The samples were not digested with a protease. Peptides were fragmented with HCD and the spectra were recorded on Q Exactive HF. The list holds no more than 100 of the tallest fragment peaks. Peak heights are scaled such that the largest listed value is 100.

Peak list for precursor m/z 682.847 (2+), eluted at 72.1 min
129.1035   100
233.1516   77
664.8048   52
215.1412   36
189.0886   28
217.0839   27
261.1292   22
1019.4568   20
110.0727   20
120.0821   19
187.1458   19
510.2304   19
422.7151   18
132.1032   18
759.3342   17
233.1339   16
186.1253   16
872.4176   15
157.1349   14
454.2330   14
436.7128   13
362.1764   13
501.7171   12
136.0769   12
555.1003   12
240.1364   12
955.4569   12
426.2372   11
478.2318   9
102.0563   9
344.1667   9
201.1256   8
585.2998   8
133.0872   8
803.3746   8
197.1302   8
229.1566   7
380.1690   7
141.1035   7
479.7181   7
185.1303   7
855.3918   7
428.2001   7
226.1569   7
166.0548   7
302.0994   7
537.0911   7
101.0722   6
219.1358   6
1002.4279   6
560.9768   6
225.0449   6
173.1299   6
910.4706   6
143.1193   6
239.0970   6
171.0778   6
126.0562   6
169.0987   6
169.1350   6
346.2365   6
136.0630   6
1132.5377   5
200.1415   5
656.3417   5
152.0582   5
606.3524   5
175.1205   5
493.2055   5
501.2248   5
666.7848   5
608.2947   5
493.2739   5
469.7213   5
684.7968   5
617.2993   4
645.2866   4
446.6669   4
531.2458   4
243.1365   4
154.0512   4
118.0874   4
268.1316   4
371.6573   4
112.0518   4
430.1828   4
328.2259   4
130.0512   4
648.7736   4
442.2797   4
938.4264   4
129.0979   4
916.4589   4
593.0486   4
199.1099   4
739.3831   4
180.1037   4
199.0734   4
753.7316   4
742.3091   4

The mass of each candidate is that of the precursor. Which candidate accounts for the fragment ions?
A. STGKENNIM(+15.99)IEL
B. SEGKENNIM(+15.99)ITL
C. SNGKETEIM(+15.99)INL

SEGKENNIM(+15.99)ITL, candidate B. Tally of matched b and y ions: 4 for A, 16 for B and 2 for C.

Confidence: 99%
Peaks accounted for:
m/z 102.0563: imm. E
m/z 132.1032: y(1)
m/z 189.0886: a(2)
m/z 199.0734: b(2)-H2O
m/z 215.1412: y(2)-H2O
m/z 217.0839: b(2)
m/z 233.1516: y(2)
m/z 328.2259: y(3)-H2O
m/z 344.1667: internal M(+15.99)IT-H2O
m/z 346.2365: y(3)
m/z 362.1764: internal M(+15.99)IT
m/z 371.6573: b(7)-NH3++
m/z 380.1690: b(7)++
m/z 428.2001: b(8)-NH3++
m/z 436.7128: b(8)++
m/z 493.2739: y(4)
m/z 501.2248: b(9)-H2O++
m/z 501.7171: b(9)-NH3++
m/z 510.2304: b(9)++
m/z 531.2458: b(5)
m/z 606.3524: y(5)
m/z 608.2947: b(11)-H2O++
m/z 617.2993: b(11)++
m/z 645.2866: b(6)
m/z 742.3091: b(7)-NH3
m/z 759.3342: b(7)
m/z 855.3918: b(8)-NH3
m/z 872.4176: b(8)
m/z 955.4569: b(9)-CH4SO
m/z 1002.4279: b(9)-NH3
m/z 1019.4568: b(9)
m/z 1132.5377: b(10)